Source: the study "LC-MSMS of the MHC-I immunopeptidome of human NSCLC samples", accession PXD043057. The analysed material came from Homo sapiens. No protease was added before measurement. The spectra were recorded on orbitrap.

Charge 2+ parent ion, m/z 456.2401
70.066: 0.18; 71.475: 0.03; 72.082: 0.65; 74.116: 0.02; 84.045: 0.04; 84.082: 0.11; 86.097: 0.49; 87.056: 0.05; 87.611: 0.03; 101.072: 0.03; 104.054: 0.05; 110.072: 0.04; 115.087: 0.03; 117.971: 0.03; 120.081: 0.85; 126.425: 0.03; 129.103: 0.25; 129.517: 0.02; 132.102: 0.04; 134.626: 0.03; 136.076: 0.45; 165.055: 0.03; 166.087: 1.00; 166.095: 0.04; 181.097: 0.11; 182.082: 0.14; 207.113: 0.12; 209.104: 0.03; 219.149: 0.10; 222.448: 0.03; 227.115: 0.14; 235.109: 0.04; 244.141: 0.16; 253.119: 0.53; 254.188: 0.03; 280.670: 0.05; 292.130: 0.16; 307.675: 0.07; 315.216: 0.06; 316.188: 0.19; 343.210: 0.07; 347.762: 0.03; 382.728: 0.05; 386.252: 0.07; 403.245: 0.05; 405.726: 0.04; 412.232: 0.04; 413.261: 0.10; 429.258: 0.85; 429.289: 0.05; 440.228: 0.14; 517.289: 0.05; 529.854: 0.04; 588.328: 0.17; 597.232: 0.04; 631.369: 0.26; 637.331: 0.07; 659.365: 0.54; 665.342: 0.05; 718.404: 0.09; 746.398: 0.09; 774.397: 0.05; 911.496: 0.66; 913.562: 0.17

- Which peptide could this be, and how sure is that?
  VFRNAASF, probability 99%

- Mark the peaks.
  [(166.09, "y1"), (253.12, "y2"), (665.34, "y6"), (403.25, "b3"), (517.29, "b4"), (588.33, "b5"), (659.37, "b6"), (746.40, "b7"), (235.11, "y2-H2O"), (219.15, "a2"), (631.37, "a6"), (718.40, "a7"), (72.08, "immonium V"), (87.06, "immonium N"), (120.08, "immonium F")]